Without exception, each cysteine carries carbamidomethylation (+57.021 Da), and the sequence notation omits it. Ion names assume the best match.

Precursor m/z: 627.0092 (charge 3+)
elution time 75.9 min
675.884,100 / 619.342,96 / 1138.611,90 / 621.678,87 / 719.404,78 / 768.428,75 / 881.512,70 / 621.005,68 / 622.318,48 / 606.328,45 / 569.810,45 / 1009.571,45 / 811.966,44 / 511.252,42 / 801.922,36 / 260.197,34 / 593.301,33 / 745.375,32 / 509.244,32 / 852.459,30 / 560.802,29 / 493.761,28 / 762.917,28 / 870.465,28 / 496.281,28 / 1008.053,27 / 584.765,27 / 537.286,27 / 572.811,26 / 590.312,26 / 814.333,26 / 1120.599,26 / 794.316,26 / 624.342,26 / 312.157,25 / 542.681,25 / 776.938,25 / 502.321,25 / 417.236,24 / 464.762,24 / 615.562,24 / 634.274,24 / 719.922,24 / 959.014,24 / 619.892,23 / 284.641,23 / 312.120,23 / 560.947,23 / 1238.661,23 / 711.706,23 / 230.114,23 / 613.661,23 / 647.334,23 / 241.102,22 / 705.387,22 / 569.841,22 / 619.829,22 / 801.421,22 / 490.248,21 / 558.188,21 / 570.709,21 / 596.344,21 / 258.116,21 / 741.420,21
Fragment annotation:
mz,ion
230.114,a2
260.197,y2
312.120,b3-NH3
496.281,y8-H2O²⁺
502.321,y4
511.252,b5-H2O
560.802,y9-H2O²⁺
569.810,y9²⁺
619.342,y10²⁺
621.005,parent-H2O³⁺
624.342,b6-H2O
675.884,y11²⁺
719.404,y12²⁺
741.420,b7
768.428,y6
801.421,b14-H2O²⁺
801.922,b14-H2O²⁺ iso1
852.459,b8-H2O
870.465,b8
881.512,y7
1009.571,y8
1120.599,y9-H2O
1138.611,y9
Candidate: QEALSLVEQIHELELK, probability 0.99
Modified residues: none; Calculated monoisotopic mass: 1878.0098 Da; Error: -2.2 ppm; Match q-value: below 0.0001

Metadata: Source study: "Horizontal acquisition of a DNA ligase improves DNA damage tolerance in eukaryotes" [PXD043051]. This one is from Adineta vaga. Digestion was done with trypsin. For these measurements the instrument was timsTOF Pro.